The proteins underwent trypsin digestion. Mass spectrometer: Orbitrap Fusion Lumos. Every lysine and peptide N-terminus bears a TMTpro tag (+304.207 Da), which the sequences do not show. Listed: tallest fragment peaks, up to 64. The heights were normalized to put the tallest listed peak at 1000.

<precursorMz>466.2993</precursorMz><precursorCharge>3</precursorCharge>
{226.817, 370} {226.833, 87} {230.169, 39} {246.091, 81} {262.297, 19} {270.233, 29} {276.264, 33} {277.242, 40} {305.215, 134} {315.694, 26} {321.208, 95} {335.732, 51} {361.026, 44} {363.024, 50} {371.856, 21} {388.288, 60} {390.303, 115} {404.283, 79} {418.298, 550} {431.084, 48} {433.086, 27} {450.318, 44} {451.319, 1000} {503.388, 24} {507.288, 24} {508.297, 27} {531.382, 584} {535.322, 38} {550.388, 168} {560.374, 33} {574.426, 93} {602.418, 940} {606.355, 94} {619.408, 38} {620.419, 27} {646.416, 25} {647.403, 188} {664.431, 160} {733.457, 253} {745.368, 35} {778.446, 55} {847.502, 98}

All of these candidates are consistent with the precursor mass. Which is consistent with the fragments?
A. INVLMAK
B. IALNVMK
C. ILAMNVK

Best fit: C
Matching b and y ions: 2 for A, 3 for B and 8 for C.

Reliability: confident, 99%
Marked peaks: 451.32 [y1], 602.42 [b3], 531.38 [b2], 418.30 [b1], 733.46 [b4], 647.40 [y3-NH3], 550.39 [y2], 664.43 [y3], 305.22 [cleaved tag], 390.30 [a1], 847.50 [b5], 574.43 [a3], 246.09 [MN internal], 778.45 [y4-NH3], 646.42 [y3-H2O], 503.39 [a2]